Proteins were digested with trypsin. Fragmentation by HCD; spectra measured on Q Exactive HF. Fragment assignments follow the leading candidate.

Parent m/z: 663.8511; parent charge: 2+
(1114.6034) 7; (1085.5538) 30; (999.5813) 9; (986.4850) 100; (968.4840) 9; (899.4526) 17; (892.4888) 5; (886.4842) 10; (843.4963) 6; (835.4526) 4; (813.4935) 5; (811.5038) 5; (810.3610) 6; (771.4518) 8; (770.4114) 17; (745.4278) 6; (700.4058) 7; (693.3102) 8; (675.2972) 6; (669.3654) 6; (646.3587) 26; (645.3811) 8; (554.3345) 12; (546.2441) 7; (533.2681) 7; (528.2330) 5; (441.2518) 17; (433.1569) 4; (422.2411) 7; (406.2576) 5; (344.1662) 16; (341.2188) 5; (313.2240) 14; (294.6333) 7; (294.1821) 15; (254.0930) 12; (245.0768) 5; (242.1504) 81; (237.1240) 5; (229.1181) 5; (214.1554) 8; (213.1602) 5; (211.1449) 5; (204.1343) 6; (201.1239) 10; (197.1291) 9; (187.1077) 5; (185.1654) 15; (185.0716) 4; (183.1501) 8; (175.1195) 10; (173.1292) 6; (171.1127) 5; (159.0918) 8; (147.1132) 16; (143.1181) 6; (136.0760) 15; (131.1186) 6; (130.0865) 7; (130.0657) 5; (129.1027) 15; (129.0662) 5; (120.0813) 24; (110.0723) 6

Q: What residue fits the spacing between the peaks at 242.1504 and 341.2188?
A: The distance between the peaks is 99.0684, which fits the residue mass of valine (V), 99.0684.

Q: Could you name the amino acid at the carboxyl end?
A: That is lysine (K).

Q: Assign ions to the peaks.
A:
147.11: y1 +K
294.18: y2 +F
441.25: y3 +F
554.33: y4 +L
669.37: y5 +D
770.41: y6 +T
899.45: y7 +E
986.49: y8 +S
1085.55: y9 +V
129.07: b2 +AG
242.15: b3 +L
341.22: b4 +V
129.10: y1-H2O
130.09: y1-NH3
214.16: a3
313.22: a4
143.12: internal-GL-CO
171.11: internal-GL
185.17: internal-LV-CO
187.11: internal-VS
201.12: internal-DL-CO
213.16: internal-LV
229.12: internal-DL
433.16: internal-SETD
120.08: imm. F

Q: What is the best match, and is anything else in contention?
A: AGLVSETDLFFK
Estimated confidence: 99%

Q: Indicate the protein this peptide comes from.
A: THO complex subunit 5 homolog (thoc5, Q6NY52), residues 542 to 553.